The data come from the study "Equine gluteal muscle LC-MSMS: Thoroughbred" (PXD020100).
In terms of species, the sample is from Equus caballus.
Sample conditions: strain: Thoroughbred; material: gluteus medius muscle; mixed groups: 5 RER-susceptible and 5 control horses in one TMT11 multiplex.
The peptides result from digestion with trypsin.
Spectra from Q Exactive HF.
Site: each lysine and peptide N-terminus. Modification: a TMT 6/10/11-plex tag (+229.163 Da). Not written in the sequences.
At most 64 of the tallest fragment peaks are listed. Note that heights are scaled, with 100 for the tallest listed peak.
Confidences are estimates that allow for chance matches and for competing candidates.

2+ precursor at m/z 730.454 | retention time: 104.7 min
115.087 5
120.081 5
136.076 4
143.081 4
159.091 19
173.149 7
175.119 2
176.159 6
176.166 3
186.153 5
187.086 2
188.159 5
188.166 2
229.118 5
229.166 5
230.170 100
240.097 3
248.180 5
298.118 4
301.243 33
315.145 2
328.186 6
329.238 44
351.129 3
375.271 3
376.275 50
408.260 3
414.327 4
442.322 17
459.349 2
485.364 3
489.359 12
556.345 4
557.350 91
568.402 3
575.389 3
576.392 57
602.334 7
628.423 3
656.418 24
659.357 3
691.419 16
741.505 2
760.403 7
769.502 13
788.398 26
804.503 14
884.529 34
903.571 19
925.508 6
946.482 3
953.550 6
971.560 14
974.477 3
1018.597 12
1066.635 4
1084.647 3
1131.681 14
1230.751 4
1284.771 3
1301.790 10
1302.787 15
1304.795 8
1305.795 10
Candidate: VLDVLDSIK (firm)
Modifications: only the fixed ones | Calculated mass: 1458.9063 Da | Matched intensity: 73% | Bond coverage: 8 of 8 | Measured neutral mass: 1458.893 Da
Labelled peaks: cleaved tag (230.170) | b3 (557.350) | y3 (576.392) | y1 (376.275) | b1 (329.238) | b6 (884.529) | a1 (301.243) | b4 (656.418) | y6 (903.571) | b2 (442.322) | y4 (691.419) | y5 (804.503) | b7 (971.560) | y8 (1131.681) | b5 (769.502) | y7 (1018.597) | y2 (489.359) | LDV internal (328.186) | b7-18 (953.550) | LD internal (229.118) | a2 (414.327) | b8-18 (1066.635) | b8 (1084.647) | a4 (628.423) | a5 (741.505)